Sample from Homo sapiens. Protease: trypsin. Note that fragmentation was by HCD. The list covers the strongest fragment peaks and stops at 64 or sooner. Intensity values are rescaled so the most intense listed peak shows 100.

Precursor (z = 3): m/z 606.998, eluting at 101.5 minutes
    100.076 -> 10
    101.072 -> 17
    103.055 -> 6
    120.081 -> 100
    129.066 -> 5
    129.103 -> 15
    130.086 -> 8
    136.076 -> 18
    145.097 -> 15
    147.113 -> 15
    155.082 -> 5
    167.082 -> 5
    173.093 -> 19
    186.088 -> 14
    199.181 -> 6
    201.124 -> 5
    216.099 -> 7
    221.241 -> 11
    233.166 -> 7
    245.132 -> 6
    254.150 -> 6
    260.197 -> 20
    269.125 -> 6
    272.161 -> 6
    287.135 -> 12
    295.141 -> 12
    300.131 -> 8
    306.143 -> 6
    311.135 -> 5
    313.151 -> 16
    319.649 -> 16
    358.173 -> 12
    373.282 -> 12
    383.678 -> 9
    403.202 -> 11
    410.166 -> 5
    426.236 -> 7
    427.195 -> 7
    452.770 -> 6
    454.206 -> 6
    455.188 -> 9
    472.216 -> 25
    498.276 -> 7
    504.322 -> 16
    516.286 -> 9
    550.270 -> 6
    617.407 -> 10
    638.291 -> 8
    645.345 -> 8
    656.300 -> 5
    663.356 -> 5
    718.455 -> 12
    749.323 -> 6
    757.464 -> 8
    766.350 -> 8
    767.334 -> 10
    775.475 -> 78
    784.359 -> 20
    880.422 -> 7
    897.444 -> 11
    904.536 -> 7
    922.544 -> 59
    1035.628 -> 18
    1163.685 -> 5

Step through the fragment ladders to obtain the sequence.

Precursor neutral mass is 1817.972 Da (m/z 606.998, charge state 3+).

Beginning at water plus a proton (19.018), read the y ions from the C-terminus:
y1 147.113: +128.095 = K
y2 260.197: +113.084 = L/I
y3 373.282: +113.085 = L/I
y4 504.322: +131.040 = M
y5 617.407: +113.085 = L/I
y6 718.455: +101.048 = T
y7 775.475: +57.020 = G
y8 922.544: +147.069 = F
y9 1035.628: +113.084 = L/I
y10 1163.685: +128.057 = Q
Step from the last y ion to MH+: 655.29 = an unassigned stretch

b ladder, read from the N-terminal end, beginning with a proton (1.007):
b2 173.093: +172.086 = a mass that would fit A + T
b3 287.135: +114.042 = N
b4 358.173: +71.038 = A
b5 472.216: +114.043 = N
b7 656.300: +184.084 = a mass that would fit P + S
b8 784.359: +128.059 = Q
b9 897.444: +113.085 = L/I

From these steps alone: [gap 172.086]NAN[gap 184.084]QLFGTLMLLK. Leu and Ile weigh the same, so both are written L.

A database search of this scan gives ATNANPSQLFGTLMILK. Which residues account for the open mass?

172.086: AT, 172.085 by calculation
184.084: PS, 184.085 by calculation
Calculated mass 1817.971 Da; observed 1817.972 Da.

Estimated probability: 99%
Explained peaks: immonium Q (101.07) | immonium F (120.08) | y1-H2O (129.10) | y1-NH3 (130.09) | a2 (145.10) | y1 (147.11) | b2-H2O (155.08) | b2 (173.09) | internal NA (186.09) | internal TN (216.10) | internal LM (245.13) | internal GTL-H2O (254.15) | y2 (260.20) | b3-H2O (269.13) | internal GTL (272.16) | b3 (287.14) | internal PSQ-H2O (295.14) | internal NAN (300.13) | internal FGT (306.14) | internal PSQ (313.15) | b4 (358.17) | y3 (373.28) | internal GTLM (403.20) | internal PSQL (426.24) | internal NPSQ (427.20) | y8-H2O 2+ (452.77) | b5-H2O (454.21) | b5-NH3 (455.19) | b5 (472.22) | y4 (504.32) | y5 (617.41) | b7-H2O (638.29) | b7 (656.30) | y6 (718.46) | y7-H2O (757.46) | b8-H2O (766.35) | b8-NH3 (767.33) | y7 (775.48) | b8 (784.36) | b9-NH3 (880.42) | b9 (897.44) | y8-H2O (904.54) | y8 (922.54) | y9 (1035.63) | y10 (1163.69)